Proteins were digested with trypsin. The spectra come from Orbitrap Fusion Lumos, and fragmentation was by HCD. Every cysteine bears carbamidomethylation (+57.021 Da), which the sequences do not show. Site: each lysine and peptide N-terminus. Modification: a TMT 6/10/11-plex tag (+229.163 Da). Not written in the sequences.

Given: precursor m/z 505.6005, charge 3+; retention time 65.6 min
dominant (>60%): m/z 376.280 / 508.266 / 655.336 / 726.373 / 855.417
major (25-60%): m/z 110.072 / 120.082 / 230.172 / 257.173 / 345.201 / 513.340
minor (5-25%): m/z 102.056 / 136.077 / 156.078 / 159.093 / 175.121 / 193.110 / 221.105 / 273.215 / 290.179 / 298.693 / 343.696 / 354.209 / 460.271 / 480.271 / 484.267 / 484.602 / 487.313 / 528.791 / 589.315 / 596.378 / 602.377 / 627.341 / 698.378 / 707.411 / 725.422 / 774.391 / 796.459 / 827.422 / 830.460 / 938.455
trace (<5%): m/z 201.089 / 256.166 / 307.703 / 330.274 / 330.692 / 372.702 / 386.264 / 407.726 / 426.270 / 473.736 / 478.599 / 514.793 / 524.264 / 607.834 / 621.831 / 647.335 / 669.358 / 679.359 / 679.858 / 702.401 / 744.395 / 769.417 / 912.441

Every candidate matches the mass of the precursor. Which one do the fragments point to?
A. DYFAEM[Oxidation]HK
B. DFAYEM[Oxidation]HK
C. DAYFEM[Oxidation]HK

Final answer: A, DYFAEM[Oxidation]HK. The matched b and y ions number 9 for A, 7 for B and 7 for C.

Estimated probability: 0.99
Fragment annotation:
102.06	immonium E
110.07	immonium H
120.08	immonium F
136.08	immonium Y
201.09	int(AE)
230.17	cleaved tag
257.17	y2++
298.69	y3-CH4SO++
330.69	y3++
345.20	b1
376.28	y1
480.27	a2
484.27	prec-CH4SO+++
508.27	b2
513.34	y2
596.38	y3-CH4SO
627.34	a3
655.34	b3
698.38	a4
725.42	y4-CH4SO
726.37	b4
796.46	y5-CH4SO
827.42	a5
855.42	b5
938.46	b6-CH4SO